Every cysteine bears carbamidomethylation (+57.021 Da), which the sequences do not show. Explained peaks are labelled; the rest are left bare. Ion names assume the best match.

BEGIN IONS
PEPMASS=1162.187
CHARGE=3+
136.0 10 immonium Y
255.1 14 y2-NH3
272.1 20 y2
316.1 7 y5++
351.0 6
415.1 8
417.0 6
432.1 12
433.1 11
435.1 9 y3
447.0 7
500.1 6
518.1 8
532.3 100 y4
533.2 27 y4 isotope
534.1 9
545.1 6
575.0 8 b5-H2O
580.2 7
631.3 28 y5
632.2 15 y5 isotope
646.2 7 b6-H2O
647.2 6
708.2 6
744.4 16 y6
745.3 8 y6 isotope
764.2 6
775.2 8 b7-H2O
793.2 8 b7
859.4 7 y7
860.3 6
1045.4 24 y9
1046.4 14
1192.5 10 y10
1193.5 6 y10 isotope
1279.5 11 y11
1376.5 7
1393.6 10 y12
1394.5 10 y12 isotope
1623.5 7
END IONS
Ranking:
#1 EQGYDAEIDSYLDSNDYINSFGEDIVPYPR - 90%
Modifications: none | Chemical formula: C154H218N36O57 | Cleavages seen: 11 of 29 | Order taken from the database: E1-E7, I8-I18, G22-E23, P29-R30

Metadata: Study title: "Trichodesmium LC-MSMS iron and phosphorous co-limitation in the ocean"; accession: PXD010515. organism=Trichodesmium erythraeum IMS101. Experimental condition: strain: IMS101. Protein cleavage by trypsin. The instrument was Orbitrap Fusion. The fragment scans are low resolution (about ±0.5 m/z).